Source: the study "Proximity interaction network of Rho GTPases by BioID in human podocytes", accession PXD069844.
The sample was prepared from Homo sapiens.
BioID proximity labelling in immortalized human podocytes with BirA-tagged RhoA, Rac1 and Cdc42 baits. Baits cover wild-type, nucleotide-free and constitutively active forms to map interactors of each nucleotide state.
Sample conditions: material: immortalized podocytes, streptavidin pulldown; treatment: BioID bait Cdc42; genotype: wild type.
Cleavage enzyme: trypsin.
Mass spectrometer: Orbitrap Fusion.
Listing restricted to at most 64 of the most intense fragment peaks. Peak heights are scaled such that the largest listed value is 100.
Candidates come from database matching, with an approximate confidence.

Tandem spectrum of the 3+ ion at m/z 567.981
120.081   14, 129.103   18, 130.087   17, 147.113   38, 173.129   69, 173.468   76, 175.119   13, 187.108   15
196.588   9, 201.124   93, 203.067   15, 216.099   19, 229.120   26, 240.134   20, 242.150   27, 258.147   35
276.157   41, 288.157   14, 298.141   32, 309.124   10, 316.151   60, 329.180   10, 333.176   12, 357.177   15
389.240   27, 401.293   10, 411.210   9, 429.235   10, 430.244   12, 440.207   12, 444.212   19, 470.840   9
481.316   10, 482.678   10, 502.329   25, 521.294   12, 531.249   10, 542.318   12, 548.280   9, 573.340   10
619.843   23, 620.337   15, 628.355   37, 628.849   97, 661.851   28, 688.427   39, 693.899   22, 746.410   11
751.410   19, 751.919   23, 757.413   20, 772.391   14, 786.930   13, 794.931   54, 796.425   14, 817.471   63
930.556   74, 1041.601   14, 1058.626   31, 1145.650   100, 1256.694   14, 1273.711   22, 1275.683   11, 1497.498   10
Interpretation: ISDIQSQLEK(cm)LIEK
Reliability: fair
Fragment ions: 129.10 -> y1-H2O, 130.09 -> y1-NH3, 147.11 -> y1, 173.13 -> a2, 201.12 -> b2, 203.07 -> int(SD), 216.10 -> int(QS), 229.12 -> int(DI), 242.15 -> int(IQ), 258.15 -> y2-H2O, 276.16 -> y2, 288.16 -> a3, 298.14 -> b3-H2O, 316.15 -> b3, 357.18 -> int(DIQ), 389.24 -> y3, 429.24 -> b4, 444.21 -> int(SDIQ), 502.33 -> y4, 521.29 -> y8-NH3++, 542.32 -> int(LEK(cm)L), 628.36 -> y10-H2O++, 628.85 -> y10-NH3++, 688.43 -> y5, 693.90 -> y11++, 751.41 -> y12++, 772.39 -> b7, 794.93 -> y13++, 817.47 -> y6, 930.56 -> y7, 1041.60 -> y8-NH3, 1058.63 -> y8, 1145.65 -> y9, 1256.69 -> y10-NH3, 1273.71 -> y10